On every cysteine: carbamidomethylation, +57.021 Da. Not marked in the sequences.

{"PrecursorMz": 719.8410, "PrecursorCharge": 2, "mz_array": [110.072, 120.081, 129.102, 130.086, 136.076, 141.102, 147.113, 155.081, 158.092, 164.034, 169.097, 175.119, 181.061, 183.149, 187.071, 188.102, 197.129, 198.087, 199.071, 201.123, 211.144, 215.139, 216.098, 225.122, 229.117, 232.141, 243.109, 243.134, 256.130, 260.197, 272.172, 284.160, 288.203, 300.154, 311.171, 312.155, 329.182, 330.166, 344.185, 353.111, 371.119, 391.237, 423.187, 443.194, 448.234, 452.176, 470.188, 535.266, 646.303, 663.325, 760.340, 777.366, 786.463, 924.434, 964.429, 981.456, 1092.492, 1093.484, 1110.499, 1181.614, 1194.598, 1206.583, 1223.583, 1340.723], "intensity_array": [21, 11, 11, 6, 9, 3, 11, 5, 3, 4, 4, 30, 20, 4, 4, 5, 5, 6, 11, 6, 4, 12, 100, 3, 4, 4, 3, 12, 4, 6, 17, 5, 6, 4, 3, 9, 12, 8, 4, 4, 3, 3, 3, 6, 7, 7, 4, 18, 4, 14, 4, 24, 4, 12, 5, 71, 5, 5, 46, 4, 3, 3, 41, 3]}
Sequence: SQLEGFNQSCLR
Confidence: confident
Other candidates: -
PTMs: only the fixed ones | Calculated monoisotopic mass: 1437.6671 Da | Mass error: +0.3 ppm | Share of listed intensity explained: 69% | Bond coverage: 10 of 11 | Precursor neutral mass: 1437.667 Da | Residues the ladder does not order: S1-Q2
Fragment assignments: immonium F at 120.08, y1-NH3 at 158.09, y1 at 175.12, EG internal at 187.07, a2 at 188.10, b2-H2O at 198.09, b2-NH3 at 199.07, LE-CO internal at 215.14, b2 at 216.10, LE-H2O internal at 225.12, NQ internal at 243.11, LE internal at 243.13, y2 at 288.20, LEG internal at 300.15, b3-H2O at 311.17, b3-NH3 at 312.16, b3 at 329.18, y3 at 448.23, y4 at 535.27, y5-NH3 at 646.30, y5 at 663.33, y6-NH3 at 760.34, y6 at 777.37, y7 at 924.43, y8-NH3 at 964.43, y8 at 981.46, y9-H2O at 1092.49, y9 at 1110.50, y10 at 1223.58

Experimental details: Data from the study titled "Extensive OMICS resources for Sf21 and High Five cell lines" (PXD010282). The study covers Spodoptera frugiperda and Trichoplusia ni. Experimental condition: strain: Sf21; material: cells; extract: tryptic peptides, high pH reversed-phase prefractionated; method: MaxQuant Andromeda peak list, HCD FTMS. Proteolysis: trypsin. Multiply charged fragments may be listed at their singly charged m/z, since the data were charge-deconvoluted.